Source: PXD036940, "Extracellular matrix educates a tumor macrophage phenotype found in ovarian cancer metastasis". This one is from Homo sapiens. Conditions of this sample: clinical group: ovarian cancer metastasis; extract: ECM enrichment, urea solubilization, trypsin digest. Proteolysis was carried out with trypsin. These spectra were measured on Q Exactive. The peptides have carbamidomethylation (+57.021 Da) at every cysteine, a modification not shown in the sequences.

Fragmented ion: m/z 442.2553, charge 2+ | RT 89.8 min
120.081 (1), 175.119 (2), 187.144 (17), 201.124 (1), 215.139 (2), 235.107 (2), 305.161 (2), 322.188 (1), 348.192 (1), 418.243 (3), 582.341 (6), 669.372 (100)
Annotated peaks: y1 +R (175.119); y2 +F (322.188); y4 +FL (582.341); y5 +S (669.372); b2 +TI (215.139); y2-NH3 (305.161); y3-NH3 (418.243); a2 (187.144); int(IS) (201.124); int(SF) (235.107); int(ISF) (348.192); immonium F (120.081)
Best hit: TISFLFR
Conf.: secure
Monoisotopic mass: 882.4963 Da
Precursor mass error: -0.3 ppm
Bonds covered: 4 of 6
Species: Homo sapiens
Neutral mass: 882.496 Da
Cleavage: one end was not made by the enzyme
Order not fixed by the main ion series: T1-I2, F4-L5